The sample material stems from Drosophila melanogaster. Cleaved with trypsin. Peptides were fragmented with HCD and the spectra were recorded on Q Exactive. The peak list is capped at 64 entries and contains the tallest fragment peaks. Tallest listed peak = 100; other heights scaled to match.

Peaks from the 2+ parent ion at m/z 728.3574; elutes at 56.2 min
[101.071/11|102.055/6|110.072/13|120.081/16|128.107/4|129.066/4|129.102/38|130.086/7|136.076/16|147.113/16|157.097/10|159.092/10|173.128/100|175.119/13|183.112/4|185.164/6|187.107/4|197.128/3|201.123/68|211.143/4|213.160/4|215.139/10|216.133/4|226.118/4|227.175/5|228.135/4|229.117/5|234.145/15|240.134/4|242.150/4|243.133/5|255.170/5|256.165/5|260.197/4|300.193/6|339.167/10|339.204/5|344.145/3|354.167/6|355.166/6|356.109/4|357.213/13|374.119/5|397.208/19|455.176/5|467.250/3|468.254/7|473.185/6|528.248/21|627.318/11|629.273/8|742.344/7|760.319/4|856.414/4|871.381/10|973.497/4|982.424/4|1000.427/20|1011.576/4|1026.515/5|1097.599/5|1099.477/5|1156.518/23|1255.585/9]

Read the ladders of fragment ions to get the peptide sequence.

The precursor at m/z 728.3574 with charge 2+ has a neutral mass of 1454.700 Da.

y ladder, read from the C-terminal end, beginning with water plus a proton (19.018):
y1 147.113: +128.095 = K
y2 234.145: +87.032 = S
y3 397.208: +163.063 = Y
y4 528.248: +131.040 = M
y5 627.318: +99.070 = V
y6 742.344: +115.026 = D
y7 871.381: +129.037 = E
y8 1000.427: +129.046 = E
y 1156.518: +156.091 = possibly R, or G + V
y 1255.585: +99.067 = V
What is left from the last y ion to MH+: 200.12 = possibly L/I + S, or T + V

b series read N-terminus first; origin at a proton (1.007):
b2 201.123: +200.116 = possibly L/I + S, or T + V
b3 300.193: +99.070 = V
b4 357.213: +57.020 = G

Between the cleavages of b 357.213 and y 1000.427, by the precursor mass: 99.07 = V

These steps get as far as {200.116}VGVEEDVMYSK, leaving the gaps open.

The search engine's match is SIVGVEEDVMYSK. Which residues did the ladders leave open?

200.116 Da is SI, whose residues add up to 200.116.
Calculated mass 1454.696 Da; observed 1454.700 Da.

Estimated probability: 0.99
Identified fragments: a2 at 173.13; b2 at 201.12; y1-H2O at 129.10; y10 at 1156.52; y4 at 528.25; y8 at 1000.43; y3 at 397.21; imm(Y) at 136.08; y1 at 147.11; y2 at 234.15; b4 at 357.21; y5 at 627.32; y7 at 871.38; int. VG at 157.10; y11 at 1255.59; y1-NH3 at 130.09; y6 at 742.34; int. IV-CO at 185.16; int. VEED at 473.19; b3 at 300.19; imm(E) at 102.06; b4-H2O at 339.20; int. EED at 374.12; int. VGV at 256.17; int. VE at 229.12; b2-H2O at 183.11; int. EED-H2O at 356.11; y2-H2O at 216.13; int. IV at 213.16; y8-H2O at 982.42; int. EDV at 344.15